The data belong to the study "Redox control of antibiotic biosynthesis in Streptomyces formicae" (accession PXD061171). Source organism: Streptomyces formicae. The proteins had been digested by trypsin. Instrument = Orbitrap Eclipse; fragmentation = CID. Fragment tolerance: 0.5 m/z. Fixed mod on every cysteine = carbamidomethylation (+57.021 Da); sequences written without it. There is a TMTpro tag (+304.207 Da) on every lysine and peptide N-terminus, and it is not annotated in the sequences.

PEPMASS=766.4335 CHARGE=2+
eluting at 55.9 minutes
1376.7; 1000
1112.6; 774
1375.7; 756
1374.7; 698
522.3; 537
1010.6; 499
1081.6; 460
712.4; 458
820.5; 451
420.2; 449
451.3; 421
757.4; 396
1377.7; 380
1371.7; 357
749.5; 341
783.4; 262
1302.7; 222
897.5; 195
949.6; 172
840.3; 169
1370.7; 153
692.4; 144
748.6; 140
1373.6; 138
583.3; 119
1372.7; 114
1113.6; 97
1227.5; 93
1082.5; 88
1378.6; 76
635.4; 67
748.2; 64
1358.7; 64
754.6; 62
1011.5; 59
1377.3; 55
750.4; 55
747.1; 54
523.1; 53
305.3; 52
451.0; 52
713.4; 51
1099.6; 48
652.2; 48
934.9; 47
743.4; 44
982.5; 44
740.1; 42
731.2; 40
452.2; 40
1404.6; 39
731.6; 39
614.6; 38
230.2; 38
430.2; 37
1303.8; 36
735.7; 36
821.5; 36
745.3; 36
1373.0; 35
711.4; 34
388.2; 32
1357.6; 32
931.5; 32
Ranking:
#1 DYEAGGIAK: 99%
Mods: only the fixed ones
Precursor mass error: -1.0 ppm
Explained intensity: 55%
Bond coverage: 8 of 8
Stretches of unproven order: none
Annotation: 451.3 [y1 +K]; 522.3 [y2 +A]; 635.4 [y3 +I]; 692.4 [y4 +G]; 749.5 [y5 +G]; 820.5 [y6 +A]; 949.6 [y7 +E]; 1112.6 [y8 +Y]; 420.2 [b1 +D]; 583.3 [b2 +Y]; 712.4 [b3 +E]; 783.4 [b4 +A]; 840.3 [b5 +G]; 897.5 [b6 +G]; 1010.6 [b7 +I]; 1081.6 [b8 +A]; 931.5 [y7-H2O]; 982.5 [a7]; 757.4 [p-H2O++]; 452.2 [y1 iso1]; 713.4 [b3 iso1]; 750.4 [y5 iso1]; 821.5 [y6 iso1]; 1011.5 [b7 iso1]; 1082.5 [b8 iso1]; 1113.6 [y8 iso1]